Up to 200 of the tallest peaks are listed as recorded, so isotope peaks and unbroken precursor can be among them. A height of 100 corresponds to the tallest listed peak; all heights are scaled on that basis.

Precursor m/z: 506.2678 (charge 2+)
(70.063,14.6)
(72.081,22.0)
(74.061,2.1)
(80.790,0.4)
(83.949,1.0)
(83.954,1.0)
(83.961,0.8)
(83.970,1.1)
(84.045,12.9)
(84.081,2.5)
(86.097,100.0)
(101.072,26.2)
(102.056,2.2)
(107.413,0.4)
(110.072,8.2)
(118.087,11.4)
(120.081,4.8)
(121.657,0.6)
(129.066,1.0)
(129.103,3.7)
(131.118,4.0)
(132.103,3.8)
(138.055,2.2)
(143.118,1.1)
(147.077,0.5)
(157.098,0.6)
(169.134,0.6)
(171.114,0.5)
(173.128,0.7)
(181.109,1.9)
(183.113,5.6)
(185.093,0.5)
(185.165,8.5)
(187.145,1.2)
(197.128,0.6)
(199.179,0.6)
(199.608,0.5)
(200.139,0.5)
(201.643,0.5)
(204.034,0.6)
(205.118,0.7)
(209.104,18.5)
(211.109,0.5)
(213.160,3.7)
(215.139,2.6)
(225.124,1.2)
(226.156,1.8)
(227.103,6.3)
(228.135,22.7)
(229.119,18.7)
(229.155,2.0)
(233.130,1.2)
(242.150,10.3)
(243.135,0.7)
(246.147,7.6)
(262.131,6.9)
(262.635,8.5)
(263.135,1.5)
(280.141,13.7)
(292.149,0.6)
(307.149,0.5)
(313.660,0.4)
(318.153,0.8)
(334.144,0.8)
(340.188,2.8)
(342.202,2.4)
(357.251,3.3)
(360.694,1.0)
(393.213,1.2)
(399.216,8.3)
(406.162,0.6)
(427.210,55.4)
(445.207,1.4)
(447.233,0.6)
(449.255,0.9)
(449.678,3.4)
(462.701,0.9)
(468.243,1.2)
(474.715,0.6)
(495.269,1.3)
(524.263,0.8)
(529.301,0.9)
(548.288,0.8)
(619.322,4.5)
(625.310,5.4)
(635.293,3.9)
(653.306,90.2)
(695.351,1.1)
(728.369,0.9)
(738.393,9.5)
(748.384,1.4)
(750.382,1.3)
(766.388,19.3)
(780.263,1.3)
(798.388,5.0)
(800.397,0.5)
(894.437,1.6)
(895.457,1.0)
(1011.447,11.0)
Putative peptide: HAAFPELQV
Estimated probability: 99%
PTMs: none; Formula: C47H70N12O13; Calculated mass: 1010.5185 Da; Cleavages seen: 7 of 8; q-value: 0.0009; Protein: FGGY carbohydrate kinase domain-containing protein (FGGY, Q96C11); Taxon: Homo sapiens; Precursor neutral mass: 1010.521 Da; Residues whose order the peaks leave open: H1-A2
Ions assigned: immonium V (72.081), immonium E-H2O (84.045), immonium L/I (86.097), immonium Q (101.072), immonium E (102.056), immonium H (110.072), y1 (118.087), immonium F (120.081), a2 (181.109), b2 (209.104), internal-EL-CO (215.139), internal-EL-H2O (225.124), internal-PE (227.103), y2-H2O (228.135), y2-NH3 (229.119), internal-LQ (242.150), internal-EL (243.135), y2 (246.147), b3-H2O (262.131), b5 2+ (262.635), b5 2+ 13C (263.135), b3 (280.141), b6-H2O 2+ (318.153), internal-PEL (340.188), y3-NH3 (342.202), a4 (399.216), b4 (427.210), internal-AFPE (445.207), internal-PELQ (468.243), b5 (524.263), a6 (625.310), b6-H2O (635.293), b6 (653.306), a7 (738.393), b7-H2O (748.384), b7 (766.388)

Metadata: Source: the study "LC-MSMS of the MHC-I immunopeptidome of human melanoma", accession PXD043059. Taxonomy: Homo sapiens. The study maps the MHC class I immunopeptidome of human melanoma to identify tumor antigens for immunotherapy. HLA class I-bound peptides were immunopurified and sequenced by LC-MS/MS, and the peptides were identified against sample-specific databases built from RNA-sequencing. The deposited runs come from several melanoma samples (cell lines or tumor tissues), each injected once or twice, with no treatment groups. Sample conditions: extract: MHC class I immunoprecipitated peptides. Digestion protocol: none (no protease). Instrument: orbitrap.